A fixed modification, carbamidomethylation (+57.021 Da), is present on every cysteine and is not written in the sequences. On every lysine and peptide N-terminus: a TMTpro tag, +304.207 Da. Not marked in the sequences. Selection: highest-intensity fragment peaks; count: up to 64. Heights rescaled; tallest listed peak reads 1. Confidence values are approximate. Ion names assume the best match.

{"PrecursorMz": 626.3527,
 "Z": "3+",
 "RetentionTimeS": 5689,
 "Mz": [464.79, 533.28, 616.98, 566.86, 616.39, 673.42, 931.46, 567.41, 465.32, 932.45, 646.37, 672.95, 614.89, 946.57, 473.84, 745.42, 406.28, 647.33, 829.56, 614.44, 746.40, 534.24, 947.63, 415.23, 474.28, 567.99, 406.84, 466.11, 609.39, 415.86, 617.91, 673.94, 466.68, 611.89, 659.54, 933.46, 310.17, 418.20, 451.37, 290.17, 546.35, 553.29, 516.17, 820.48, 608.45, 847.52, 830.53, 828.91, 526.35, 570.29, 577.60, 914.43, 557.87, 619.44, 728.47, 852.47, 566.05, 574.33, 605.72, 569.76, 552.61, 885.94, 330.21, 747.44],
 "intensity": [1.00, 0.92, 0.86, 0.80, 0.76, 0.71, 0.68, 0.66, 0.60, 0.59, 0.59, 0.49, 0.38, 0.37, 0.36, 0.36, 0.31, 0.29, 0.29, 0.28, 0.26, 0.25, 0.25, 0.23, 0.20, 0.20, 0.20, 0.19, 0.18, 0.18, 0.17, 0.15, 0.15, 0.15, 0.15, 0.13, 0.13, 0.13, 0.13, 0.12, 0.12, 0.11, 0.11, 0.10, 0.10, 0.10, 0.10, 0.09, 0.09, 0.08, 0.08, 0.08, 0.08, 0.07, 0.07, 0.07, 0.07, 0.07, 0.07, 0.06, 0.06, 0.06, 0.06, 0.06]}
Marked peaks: {"290.17": "y2", "330.21": "b4 2+", "418.20": "y3", "464.79": "b7-H2O 2+", "473.84": "b7 2+", "516.17": "y4-NH3 or y8 2+", "533.28": "y4", "534.24": "y4 isotope", "546.35": "b3", "616.39": "b9 2+", "646.37": "y5", "647.33": "y5 isotope", "659.54": "b4", "672.95": "b10 2+", "745.42": "y6", "829.56": "b6-H2O", "830.53": "b6-H2O isotope", "847.52": "b6", "852.47": "b13 2+", "914.43": "y7-NH3", "931.46": "y7", "946.57": "b7", "947.63": "b7 isotope"}
Best candidate: GLAISTVWVLDQDR - 99%
Modifications: only the fixed ones
Chemical formula: C78[13C]7H138N20[15N]2O25
Calculated monoisotopic mass: 1876.0379 Da
Matched intensity: 46%
Precursor neutral mass: 1876.036 Da
Stretches of unproven order: G1-A3, S5-T6

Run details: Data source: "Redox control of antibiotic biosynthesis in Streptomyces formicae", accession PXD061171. The sample was taken from Streptomyces formicae. Sample conditions: material: whole-cell biomass; medium: SFM agar; time: 5 days growth. Digestion enzyme: trypsin. Instrument and fragmentation method: Orbitrap Eclipse, CID. The fragment scans are low resolution (about ±0.5 m/z).